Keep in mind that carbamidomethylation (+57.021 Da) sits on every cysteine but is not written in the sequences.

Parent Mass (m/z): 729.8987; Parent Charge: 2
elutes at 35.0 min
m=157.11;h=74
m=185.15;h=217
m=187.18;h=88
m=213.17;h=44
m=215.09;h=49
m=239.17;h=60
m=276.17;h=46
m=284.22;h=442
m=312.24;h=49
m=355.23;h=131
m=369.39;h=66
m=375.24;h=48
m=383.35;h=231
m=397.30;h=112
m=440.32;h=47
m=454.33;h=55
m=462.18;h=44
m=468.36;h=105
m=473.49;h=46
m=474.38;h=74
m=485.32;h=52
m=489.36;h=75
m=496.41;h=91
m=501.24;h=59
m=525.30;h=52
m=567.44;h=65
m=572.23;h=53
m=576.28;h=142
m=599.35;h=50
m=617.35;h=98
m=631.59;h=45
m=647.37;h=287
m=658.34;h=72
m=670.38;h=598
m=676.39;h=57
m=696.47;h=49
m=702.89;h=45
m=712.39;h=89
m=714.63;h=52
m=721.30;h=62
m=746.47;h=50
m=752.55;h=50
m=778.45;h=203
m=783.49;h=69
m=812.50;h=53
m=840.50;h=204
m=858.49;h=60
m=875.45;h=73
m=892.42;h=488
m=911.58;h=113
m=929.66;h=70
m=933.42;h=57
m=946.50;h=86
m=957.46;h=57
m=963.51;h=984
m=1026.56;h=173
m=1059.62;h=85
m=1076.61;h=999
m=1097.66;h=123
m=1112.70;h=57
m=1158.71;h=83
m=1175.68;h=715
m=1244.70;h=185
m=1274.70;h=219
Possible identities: {"ALVVLANMASNVEK": "90%"}
Modifications: none
Formula: C63H111N17O20S
Mass error: -5.7 ppm
Cleavages seen: 11 of 13
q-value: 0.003
Annotation: a2 (157.11); b2 (185.15); y2 (276.17); b3 (284.22); a4 (355.23); y3 (375.24); b4 (383.35); a5 (468.36); y4 (489.36); b5 (496.41); b6 (567.44); y5 (576.28); y6 (647.37); y7 (778.45); b8 (812.50); y8-NH3 (875.45); y8 (892.42); y9-NH3 (946.50); y9 (963.51); y10-NH3 (1059.62); y10 (1076.61); y11-NH3 (1158.71); y11 (1175.68); y12 (1274.70)

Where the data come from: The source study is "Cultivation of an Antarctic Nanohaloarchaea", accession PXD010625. The study cultivates the Antarctic nanohaloarchaeon Candidatus Nanohaloarchaeum antarcticus and shows it depends on the haloarchaeal host Halorubrum lacusprofundi. Proteomics of an enrichment co-culture rich in the nanohaloarchaeon assessed its metabolic pathways and the very large SPEARE protein. Protein from one culture was separated by gel electrophoresis into molecular-weight slices, and each slice was analysed. Recorded for this sample: run type: fraction series; organism: Candidatus Nanohaloarchaeum antarcticus with Halorubrum lacusprofundi (enrichment co-culture); material: cells (whole cell protein extract); extract: SDS-PAGE gel slice, in-gel trypsin digest; fraction: gel slice 52-95 kDa. The proteins underwent trypsin digestion. Spectra were acquired on Orbitrap Fusion Lumos. Fragments were measured at unit resolution, so match them within 0.5 m/z.